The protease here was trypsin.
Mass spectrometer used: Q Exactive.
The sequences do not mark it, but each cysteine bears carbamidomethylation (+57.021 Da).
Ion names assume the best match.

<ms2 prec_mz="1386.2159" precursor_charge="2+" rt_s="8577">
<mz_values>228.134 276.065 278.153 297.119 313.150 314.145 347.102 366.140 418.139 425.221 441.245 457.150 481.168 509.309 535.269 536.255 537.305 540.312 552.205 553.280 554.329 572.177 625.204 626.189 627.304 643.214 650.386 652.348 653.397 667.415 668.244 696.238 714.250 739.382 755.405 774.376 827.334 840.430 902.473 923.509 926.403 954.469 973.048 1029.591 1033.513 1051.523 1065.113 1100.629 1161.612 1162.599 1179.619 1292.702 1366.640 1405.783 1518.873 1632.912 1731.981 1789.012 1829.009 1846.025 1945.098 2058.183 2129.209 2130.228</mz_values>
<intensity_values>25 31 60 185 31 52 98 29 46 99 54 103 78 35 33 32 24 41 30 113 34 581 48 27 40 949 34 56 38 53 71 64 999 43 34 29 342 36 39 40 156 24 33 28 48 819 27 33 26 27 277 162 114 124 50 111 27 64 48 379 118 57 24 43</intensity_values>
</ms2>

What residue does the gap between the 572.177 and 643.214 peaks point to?
gap=71.037; residue=alanine (A); residue mass=71.037

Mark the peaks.
y2 278.153, y3 425.221, y4 553.280, y5 652.348, y6 739.382, y7 840.430, y8 954.469, y9 1051.523, y10 1179.619, y11 1292.702, y12 1405.783, y13 1518.873, y14 1632.912, y15 1731.981, y16 1789.012, y17 1846.025, y17 2+ 923.509, y18 1945.098, y18 2+ 973.048, y19 2058.183, y19 2+ 1029.591, y20 2129.209, y20 2+ 1065.113, y21 2+ 1100.629, b3 297.119, b4 457.150, b5 572.177, b6 643.214, b7 714.250, b8 827.334, b9 926.403, b14 1366.640, y4-H2O 535.269, y4-NH3 536.255, y9-H2O 1033.513, y10-H2O 1161.612, y10-NH3 1162.599, y17-NH3 1829.009, b6-H2O 625.204, b6-NH3 626.189, b7-H2O 696.238, internal NL 228.134, internal CD 276.065, internal PNT 313.150, internal CDA 347.102, internal CDAA 418.139, internal KPNT 441.245, internal PNTSVQ 627.304, y20 isotope 2130.228

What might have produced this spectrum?
  [-17.0265]-QGQCDAALVGGVNLLLKPNTSVQFMK, 99%

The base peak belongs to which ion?
m/z 714.250 is labelled b7, which refers to the first 7 residues (QGQCDAA), charge 1+.

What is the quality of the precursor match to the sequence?
Against the calculated m/z of 1386.2146, the error is +1.0 ppm.

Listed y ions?
y2, y3, y4, y5, y6, y7, y8, y9, y10, y11, y12, y13, y14, y15, y16, y17, y18, y19, y20 and y21.

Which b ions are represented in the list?
b3, b4, b5, b6, b7, b8, b9 and b14.